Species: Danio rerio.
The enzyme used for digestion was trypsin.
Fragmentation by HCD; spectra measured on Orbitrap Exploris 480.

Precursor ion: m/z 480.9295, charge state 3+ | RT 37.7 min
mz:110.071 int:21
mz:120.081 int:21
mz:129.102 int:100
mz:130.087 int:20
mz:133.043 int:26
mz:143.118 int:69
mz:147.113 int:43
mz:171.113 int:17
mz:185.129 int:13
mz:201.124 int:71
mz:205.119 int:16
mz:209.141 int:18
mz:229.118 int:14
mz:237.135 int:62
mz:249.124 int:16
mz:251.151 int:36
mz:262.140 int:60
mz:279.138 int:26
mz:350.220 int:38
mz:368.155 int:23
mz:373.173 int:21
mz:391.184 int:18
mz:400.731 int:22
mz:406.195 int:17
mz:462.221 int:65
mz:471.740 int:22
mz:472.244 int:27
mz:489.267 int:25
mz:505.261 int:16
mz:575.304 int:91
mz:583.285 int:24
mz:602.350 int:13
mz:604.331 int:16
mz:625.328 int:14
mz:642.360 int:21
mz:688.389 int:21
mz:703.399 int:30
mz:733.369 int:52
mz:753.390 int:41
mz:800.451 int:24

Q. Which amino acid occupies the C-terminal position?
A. Lysine, i.e. K.

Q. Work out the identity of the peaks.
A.
129.102,y1-H2O
130.087,y1-NH3
143.118,a2
147.113,y1
171.113,b2
262.140,y2
373.173,y3-H2O
391.184,y3
462.221,y4
575.304,y5
625.328,b6
688.389,y6
753.390,b7

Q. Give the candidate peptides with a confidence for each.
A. GLKPNDQILAEDK
Reliability: 99%

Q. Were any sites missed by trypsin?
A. Count: 0.